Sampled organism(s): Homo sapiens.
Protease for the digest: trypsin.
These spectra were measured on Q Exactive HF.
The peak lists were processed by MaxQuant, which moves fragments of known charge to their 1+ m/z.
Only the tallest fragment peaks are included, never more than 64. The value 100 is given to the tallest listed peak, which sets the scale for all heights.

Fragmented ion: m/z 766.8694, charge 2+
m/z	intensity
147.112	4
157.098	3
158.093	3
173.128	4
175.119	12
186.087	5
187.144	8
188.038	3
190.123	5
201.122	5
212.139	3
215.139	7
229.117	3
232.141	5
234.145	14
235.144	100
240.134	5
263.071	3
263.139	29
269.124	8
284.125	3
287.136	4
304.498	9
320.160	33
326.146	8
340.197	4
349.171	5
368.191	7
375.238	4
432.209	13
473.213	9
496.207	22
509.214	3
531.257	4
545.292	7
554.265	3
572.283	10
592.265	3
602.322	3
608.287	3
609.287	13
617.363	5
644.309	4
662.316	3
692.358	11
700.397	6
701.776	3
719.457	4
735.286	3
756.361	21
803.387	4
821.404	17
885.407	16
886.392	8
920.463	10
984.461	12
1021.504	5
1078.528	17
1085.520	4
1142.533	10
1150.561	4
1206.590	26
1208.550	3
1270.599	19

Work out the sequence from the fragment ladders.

Precursor record: m/z 766.8694 | charge 2+ | neutral mass 1531.724 Da.

y series | from C-terminus | start H2O + H+ (19.018):
y1 147.112: +128.094 = K
y2 234.145: +87.033 = S
y3 349.171: +115.026 = D
y4 496.207: +147.036 = M(+15.99)
y5 609.287: +113.080 = L/I
y6 756.361: +147.074 = F
y7 885.407: +129.046 = E
y8 984.461: +99.054 = V
y9 1085.520: +101.059 = T
y10 1142.533: +57.013 = G
y? 1270.599: +128.066 = perhaps Q, or A + G (order unknown)
Final y -> MH+: 262.13 = perhaps V + Y (order unknown)

b series (read from the N-terminus; start 1.007, a proton):
b2 263.139: +262.132 = perhaps V + Y (order unknown)
b3 320.160: +57.021 = G

Joining the ladders at b 320.160 and y 1142.533: 71.05 = A

Together the steps give [262.132]GAGTVEFLM[+15.9949]DSK, with each open stretch written as its mass. Read L as L or I.

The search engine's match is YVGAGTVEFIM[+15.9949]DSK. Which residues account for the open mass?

- YV: calculated 262.132, observed 262.132
Total: 1531.723 Da calculated, 1531.724 Da from the precursor.

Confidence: 0.99
Fragment annotation:
- 147.112: y1
- 234.145: y2
- 349.171: y3
- 496.207: y4
- 609.287: y5
- 756.361: y6
- 885.407: y7
- 984.461: y8
- 1085.520: y9
- 1142.533: y10
- 1270.599: y12
- 263.139: b2
- 320.160: b3
- 432.209: y4-CH4SO
- 545.292: y5-CH4SO
- 592.265: y5-NH3
- 692.358: y6-CH4SO
- 821.404: y7-CH4SO
- 531.257: b6-H2O
- 235.144: a2
- 157.098: internal-VG
- 173.128: internal-TV-CO
- 186.087: internal-GAG
- 201.122: internal-TV
- 229.117: internal-VE
- 263.071: internal-M[+15.9949]D
- 287.136: internal-GAGT